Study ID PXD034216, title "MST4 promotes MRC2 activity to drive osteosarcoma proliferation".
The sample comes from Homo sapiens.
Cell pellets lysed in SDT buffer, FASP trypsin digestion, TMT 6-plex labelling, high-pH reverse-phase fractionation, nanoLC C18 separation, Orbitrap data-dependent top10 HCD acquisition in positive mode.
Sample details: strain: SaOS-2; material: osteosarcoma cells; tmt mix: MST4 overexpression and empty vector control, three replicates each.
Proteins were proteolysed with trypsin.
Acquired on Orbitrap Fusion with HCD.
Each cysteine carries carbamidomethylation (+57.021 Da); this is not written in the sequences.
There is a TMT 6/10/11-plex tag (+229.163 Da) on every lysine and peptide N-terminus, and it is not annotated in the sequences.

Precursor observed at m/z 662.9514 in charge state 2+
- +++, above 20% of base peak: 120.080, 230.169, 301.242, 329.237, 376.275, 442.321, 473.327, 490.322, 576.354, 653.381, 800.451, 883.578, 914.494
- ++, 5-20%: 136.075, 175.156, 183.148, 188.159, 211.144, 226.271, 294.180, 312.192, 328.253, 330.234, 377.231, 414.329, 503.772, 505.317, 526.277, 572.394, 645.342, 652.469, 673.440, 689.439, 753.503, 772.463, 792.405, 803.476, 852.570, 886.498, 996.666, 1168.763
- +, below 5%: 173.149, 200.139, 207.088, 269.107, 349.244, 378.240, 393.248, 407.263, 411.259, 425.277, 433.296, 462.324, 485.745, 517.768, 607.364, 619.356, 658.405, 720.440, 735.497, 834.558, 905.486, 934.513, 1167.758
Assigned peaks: y1 +K 376.275 | y2 +P 473.327 | y3 +V 572.394 | y4 +T 673.440 | y6 +PI 883.578 | y7 +L 996.666 | b1 +V 329.237 | b2 +L 442.321 | b5 +PIT 753.503 | b6 +V 852.570 | y7-NH3++ 490.322 | b5-H2O 735.497 | b6-H2O 834.558 | a1 301.242 | a2 414.329 | int LP-CO 183.148 | int LP 211.144 | int PIT-H2O 294.180 | int PIT 312.192 | int PITV 411.259 | int LPIT 425.277 | whole tag 230.169
ID: VLPITVPK
Confidence in the match: secure
Modifications: only the fixed ones
Chemical formula: C58[13C]8H115N11[15N]2O14
Theoretical neutral mass: 1323.8896 Da
Precursor mass error: -1.0 ppm
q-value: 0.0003
Protein: Targeting protein for Xklp2 (TPX2, Q9ULW0)
Observed mass: 1323.888 Da
Order not shown by the fragments: P3-I4